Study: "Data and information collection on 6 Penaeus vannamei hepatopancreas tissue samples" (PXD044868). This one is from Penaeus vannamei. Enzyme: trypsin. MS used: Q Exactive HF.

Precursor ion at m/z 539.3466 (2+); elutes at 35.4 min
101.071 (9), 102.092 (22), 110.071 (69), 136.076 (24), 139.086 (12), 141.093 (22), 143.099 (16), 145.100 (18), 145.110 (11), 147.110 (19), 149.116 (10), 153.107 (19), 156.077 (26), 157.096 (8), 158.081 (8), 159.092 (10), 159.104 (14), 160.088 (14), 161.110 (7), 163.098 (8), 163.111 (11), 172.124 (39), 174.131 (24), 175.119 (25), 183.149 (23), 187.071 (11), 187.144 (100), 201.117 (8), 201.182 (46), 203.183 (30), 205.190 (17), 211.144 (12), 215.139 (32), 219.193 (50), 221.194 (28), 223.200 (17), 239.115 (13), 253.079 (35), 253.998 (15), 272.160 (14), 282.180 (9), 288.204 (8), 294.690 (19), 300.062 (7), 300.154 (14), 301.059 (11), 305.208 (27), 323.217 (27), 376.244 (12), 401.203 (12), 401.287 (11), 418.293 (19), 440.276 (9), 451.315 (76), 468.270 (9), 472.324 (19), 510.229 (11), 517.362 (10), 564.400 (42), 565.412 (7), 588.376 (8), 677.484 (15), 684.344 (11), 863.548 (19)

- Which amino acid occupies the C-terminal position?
  K (lysine).

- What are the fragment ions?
  187.144 [a2]; 215.139 [b2]; 272.160 [b3]; 300.154 [LGE internal]; 401.203 [b4]; 451.315 [y1]; 564.400 [y2]; 677.484 [y3]; 863.548 [y5]

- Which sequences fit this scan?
  TLGEILK[iTRAQ8plex], good, 95%

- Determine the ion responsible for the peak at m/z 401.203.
  The signal at m/z 401.203 is annotated b4: the first 4 residues (TLGE), charge 1+.

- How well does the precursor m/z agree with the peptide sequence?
  By calculation the m/z is 539.3447, which means an error of +3.6 ppm.